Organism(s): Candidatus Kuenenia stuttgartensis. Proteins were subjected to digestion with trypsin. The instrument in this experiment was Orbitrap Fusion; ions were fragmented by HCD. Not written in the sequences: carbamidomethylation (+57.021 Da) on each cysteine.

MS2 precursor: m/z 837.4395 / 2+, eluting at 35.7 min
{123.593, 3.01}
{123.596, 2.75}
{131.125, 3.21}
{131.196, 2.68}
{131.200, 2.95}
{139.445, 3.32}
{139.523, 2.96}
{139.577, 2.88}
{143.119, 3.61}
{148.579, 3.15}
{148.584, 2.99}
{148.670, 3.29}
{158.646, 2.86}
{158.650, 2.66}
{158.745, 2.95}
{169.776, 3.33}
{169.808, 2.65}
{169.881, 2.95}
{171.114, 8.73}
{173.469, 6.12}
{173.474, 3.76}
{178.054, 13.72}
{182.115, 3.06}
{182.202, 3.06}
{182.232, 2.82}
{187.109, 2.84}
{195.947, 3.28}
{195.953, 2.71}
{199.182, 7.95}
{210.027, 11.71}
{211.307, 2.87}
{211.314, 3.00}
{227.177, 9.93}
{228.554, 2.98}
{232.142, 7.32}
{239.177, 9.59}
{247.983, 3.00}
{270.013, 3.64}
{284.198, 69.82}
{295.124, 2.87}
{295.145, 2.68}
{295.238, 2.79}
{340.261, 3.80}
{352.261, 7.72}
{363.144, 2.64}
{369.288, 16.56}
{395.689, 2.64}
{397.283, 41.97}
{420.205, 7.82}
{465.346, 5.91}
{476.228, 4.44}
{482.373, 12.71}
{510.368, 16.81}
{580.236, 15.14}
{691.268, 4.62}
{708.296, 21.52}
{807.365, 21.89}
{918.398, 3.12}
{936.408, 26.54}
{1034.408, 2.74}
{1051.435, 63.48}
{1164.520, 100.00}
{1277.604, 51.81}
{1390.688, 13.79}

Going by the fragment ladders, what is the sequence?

Neutral precursor mass: 1672.864 Da, from m/z 837.4395 at charge 2+.

y ladder, starting at 19.018 for water plus a proton, read from the C-terminus:
y2 232.142: +213.124 = perhaps G + R, or N + V (order unknown)
y4 420.205: +188.063 = perhaps G + M, or S + T (order unknown)
y5 580.236: +160.031 = C(+57.02)
y6 708.296: +128.060 = Q
y7 807.365: +99.069 = V
y8 936.408: +129.043 = E
y9 1051.435: +115.027 = D
y10 1164.520: +113.085 = L/I
y11 1277.604: +113.084 = L/I
y12 1390.688: +113.084 = L/I
Step from the last y ion to MH+: 283.18 = residues left unassigned

b ions, from the N-terminus, starting at a proton (1.007):
b2 171.114: +170.107 = perhaps A + V, or G + L/I (order unknown)
b3 284.198: +113.084 = L/I
b4 397.283: +113.085 = L/I
b5 510.368: +113.085 = L/I

That gives <gap 170.107>LLLLDEVQC<gap 188.063><gap 213.124>; these steps do not settle the rest. L = Leu or Ile.

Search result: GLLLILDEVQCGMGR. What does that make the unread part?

The gap of 170.107 is GL, calculated 170.106.
The gap of 188.063 is GM, calculated 188.062.
The gap of 213.124 is GR, calculated 213.123.
Calculated mass 1672.864 Da; observed 1672.864 Da.

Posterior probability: 0.99
Fragment ions: 143.119 -> a2 | 171.114 -> b2 | 199.182 -> internal LL-CO | 227.177 -> internal LL | 232.142 -> y2 | 284.198 -> b3 | 340.261 -> internal LLL | 369.288 -> a4 | 397.283 -> b4 | 420.205 -> y4 | 482.373 -> a5 | 510.368 -> b5 | 580.236 -> y5 | 691.268 -> y6-NH3 | 708.296 -> y6 | 807.365 -> y7 | 918.398 -> y8-H2O | 936.408 -> y8 | 1034.408 -> y9-NH3 | 1051.435 -> y9 | 1164.520 -> y10 | 1277.604 -> y11 | 1390.688 -> y12